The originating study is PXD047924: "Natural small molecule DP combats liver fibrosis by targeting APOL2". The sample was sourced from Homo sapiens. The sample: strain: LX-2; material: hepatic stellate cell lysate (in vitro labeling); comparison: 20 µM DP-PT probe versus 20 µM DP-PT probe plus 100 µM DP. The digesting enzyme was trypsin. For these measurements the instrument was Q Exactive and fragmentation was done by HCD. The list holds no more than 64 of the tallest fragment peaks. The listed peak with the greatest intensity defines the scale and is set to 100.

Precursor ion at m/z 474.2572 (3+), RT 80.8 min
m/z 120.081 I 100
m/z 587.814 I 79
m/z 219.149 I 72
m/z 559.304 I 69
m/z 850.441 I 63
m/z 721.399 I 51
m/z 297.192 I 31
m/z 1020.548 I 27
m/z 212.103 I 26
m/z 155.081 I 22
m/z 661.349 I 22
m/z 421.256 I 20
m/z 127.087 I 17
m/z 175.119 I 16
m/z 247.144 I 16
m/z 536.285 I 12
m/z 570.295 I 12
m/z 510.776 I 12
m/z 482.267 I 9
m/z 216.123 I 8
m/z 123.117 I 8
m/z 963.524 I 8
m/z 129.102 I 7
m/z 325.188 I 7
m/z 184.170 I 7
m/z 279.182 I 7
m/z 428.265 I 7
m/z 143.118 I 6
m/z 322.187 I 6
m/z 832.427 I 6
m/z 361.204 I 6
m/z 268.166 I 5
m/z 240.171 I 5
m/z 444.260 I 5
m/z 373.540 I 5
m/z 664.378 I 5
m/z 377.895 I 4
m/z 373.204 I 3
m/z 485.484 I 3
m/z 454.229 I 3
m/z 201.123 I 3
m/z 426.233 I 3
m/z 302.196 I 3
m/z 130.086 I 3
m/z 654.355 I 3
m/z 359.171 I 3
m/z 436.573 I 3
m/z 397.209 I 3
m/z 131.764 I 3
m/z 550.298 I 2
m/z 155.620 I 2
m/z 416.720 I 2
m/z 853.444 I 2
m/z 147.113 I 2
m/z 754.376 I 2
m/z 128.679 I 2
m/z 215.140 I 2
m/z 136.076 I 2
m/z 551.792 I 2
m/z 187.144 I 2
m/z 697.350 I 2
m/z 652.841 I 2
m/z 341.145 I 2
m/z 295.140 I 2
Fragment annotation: y1 = 175.119, y2 = 322.187, y3 = 421.256, y4 = 536.285, y5 = 664.378, y6 = 721.399, y6^2 = 361.204, y7 = 850.441, y8 = 963.524, y8^2 = 482.267, y9 = 1020.548, y9^2 = 510.776, y10^2 = 559.304, y10^3 = 373.204, y11^2 = 587.814, y12^2 = 661.349, b2 = 247.144, b11^2 = 550.298, y7-H2O = 832.427, y7-H2O^2 = 416.720, y12-NH3^2 = 652.841, a2 = 219.149, internal-GP-CO = 127.087, internal-GP = 155.081, internal-GPG = 212.103, internal-PGI = 268.166, internal-GPGI = 325.188, internal-FGPG = 359.171, internal-PGIE = 397.209, internal-PGIEG = 454.229, Imm-F = 120.081
Proposed peptides:
* VFGPGIEGKDVFR (0.99)
Elemental formula: C66H101N17O18
Theoretical neutral mass: 1419.7510 Da
Precursor error: -0.9 ppm
Bond coverage: 12 of 12
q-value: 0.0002
Protein match: Filamin-B (FLNB, O75369)
Location: 1233-1245
Measured neutral mass: 1419.750 Da
Order taken from the database: none